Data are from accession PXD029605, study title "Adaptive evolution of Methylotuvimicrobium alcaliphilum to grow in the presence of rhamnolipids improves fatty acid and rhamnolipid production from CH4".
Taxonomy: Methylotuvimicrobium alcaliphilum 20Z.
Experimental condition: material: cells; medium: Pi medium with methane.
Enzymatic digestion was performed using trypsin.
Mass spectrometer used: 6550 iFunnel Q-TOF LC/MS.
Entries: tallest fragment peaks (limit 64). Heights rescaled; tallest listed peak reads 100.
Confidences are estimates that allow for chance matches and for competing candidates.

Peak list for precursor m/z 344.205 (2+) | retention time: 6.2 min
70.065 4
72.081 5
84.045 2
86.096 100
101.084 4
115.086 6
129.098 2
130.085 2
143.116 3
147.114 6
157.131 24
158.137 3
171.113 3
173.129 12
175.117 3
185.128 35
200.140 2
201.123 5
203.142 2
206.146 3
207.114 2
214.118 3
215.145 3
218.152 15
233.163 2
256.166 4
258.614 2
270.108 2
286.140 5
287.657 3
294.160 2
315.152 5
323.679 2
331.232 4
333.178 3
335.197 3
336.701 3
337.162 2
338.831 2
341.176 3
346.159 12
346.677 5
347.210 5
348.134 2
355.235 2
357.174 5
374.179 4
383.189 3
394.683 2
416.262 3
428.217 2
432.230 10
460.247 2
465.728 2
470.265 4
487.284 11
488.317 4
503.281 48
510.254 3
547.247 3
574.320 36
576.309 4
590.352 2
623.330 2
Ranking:
* AIVADAK (prob. 80%)
Neutral mass: 686.395 Da
Assigned peaks: imm(L/I) 86.096, y5 503.281, b2 185.128, a2 157.131, y2 218.152, y1 147.114, internal-VAD 286.140, imm(V) 72.081, y2-17 201.123, b5 470.265, y3 333.178, precursor-18^2+ 335.197, internal-VA 171.113, b4 355.235, y2-18 200.140, y1-17 130.085